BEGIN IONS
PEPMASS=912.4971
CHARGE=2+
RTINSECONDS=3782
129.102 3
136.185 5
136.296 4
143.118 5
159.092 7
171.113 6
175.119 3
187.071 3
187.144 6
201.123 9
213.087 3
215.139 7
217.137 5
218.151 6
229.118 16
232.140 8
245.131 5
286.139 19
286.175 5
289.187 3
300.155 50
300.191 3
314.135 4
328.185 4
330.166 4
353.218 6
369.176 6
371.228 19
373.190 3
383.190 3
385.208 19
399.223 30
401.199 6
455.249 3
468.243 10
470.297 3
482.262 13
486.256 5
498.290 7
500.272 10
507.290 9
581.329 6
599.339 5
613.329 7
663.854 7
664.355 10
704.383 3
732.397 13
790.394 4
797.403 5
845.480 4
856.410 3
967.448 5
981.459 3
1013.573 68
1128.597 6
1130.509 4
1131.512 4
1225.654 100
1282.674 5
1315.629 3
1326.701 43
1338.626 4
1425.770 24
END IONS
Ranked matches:
  IDAVVTPDPAITQLQSR | 0.99
Modified residues: none
Theoretical neutral mass: 1822.9789 Da
Error: +0.4 ppm
Share of listed intensity explained: 77%
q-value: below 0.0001
Organism: Paracoccus denitrificans
Observed mass: 1822.980 Da
Order taken from the database: I1-D2, P9-A10, T12-S16
Assignments:
| m/z | ion |
|---|---|
| 175.119 | y1+ |
| 732.397 | y6+ |
| 845.480 | y7+ |
| 1013.573 | y9+ |
| 507.290 | y9++ |
| 1128.597 | y10+ |
| 1225.654 | y11+ |
| 613.329 | y11++ |
| 1326.701 | y12+ |
| 663.854 | y12++ |
| 1425.770 | y13+ |
| 229.118 | b2+ |
| 300.155 | b3+ |
| 399.223 | b4+ |
| 498.290 | b5+ |
| 599.339 | b6+ |
| 704.383 | y13-H2O++ |
| 581.329 | b6-H2O+ |
| 201.123 | a2+ |
| 371.228 | a4+ |
| 470.297 | a5+ |
| 143.118 | AV-CO internal |
| 171.113 | AV internal |
| 187.071 | DA internal |
| 187.144 | IT-CO internal |
| 213.087 | PD internal |
| 215.139 | IT internal |
| 286.139 | DAV internal |
| 286.175 | AIT internal |
| 300.191 | VVT internal |
| 314.135 | TPD internal |
| 385.208 | DAVV internal |
| 664.355 | y12++ isotope |

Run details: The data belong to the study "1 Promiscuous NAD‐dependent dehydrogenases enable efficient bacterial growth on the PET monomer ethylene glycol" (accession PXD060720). Derived from Paracoccus denitrificans SD1. Experimental condition: material: cells. The proteins underwent trypsin digestion. Run on Orbitrap Exploris 480, fragmented with HCD.